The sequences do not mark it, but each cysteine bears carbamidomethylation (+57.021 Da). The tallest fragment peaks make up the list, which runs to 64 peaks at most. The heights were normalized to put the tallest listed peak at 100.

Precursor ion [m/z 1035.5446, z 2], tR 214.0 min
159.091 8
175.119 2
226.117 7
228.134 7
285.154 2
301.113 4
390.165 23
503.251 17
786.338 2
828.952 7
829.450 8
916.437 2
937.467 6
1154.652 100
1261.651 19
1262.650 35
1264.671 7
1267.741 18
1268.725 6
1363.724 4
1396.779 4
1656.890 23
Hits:
1. LNGEPYELPAGESVAALLAR	90%
Mods: none; Formula: C92H148N24O30; Theoretical neutral mass: 2069.0793 Da; Cleavages seen: 7 of 19; Neutral mass: 2069.075 Da
Peak annotations: 175.119 = y1+ | 1154.652 = y12+ | 1267.741 = y13+ | 1396.779 = y14+ | 1656.890 = y16+ | 828.952 = y16++ | 228.134 = b2+ | 285.154 = b3+ | 916.437 = b8+ | 786.338 = b7-NH3+ | 226.117 = int(PAG) | 301.113 = int(NGE) | 390.165 = int(EPY) | 503.251 = int(PYEL) | 829.450 = y16++ 13C

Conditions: Taxon: Pseudomonas putida KT2440. Sample conditions: strain: PaW85 (KT2440 isogenic); material: whole cells; genotype: rluA deletion; medium: M9 glucose + casamino acids; time: mid-log phase. Proteolysis was carried out with trypsin. Run on LTQ Orbitrap XL.